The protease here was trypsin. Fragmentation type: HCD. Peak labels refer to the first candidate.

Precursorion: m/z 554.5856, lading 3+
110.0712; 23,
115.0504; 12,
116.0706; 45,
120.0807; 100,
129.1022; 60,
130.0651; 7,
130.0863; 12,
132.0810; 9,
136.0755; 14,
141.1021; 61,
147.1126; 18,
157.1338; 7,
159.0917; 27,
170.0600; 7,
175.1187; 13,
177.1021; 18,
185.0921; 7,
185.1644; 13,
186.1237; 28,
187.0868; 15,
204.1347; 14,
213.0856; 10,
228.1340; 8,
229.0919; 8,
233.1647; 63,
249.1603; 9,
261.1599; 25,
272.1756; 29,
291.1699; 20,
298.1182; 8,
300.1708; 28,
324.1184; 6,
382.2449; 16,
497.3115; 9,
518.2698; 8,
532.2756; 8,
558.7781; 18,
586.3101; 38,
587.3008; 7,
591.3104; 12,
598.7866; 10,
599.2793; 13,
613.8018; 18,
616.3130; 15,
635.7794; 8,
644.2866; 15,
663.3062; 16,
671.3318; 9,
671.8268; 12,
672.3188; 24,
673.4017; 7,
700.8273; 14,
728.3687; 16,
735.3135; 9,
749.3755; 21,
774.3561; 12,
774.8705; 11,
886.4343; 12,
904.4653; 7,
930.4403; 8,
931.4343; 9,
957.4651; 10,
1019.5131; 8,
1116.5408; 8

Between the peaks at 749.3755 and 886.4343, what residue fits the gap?
Peak-to-peak difference 137.0588; matches histidine (H), residue mass 137.0589.

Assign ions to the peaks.
175.1187: y1 +R | 586.3101: y4 +PQW | 749.3755: y5 +Y | 886.4343: y6 +H | 957.4651: y7 +A | 672.3188: y10^2+ +EQE | 774.3561: y12^2+ +GF | 115.0504: b2 +GG | 598.7866: y9-18^2+ | 599.2793: y9-17^2+ | 663.3062: y10-18^2+ | 735.3135: b13-18^2+ | 110.0712: H immonium | 120.0807: F immonium | 136.0755: Y immonium | 159.0917: W immonium

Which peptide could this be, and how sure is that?
GGGFEQEAHYPQWR
Chance of being right: 99%

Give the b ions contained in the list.
b2.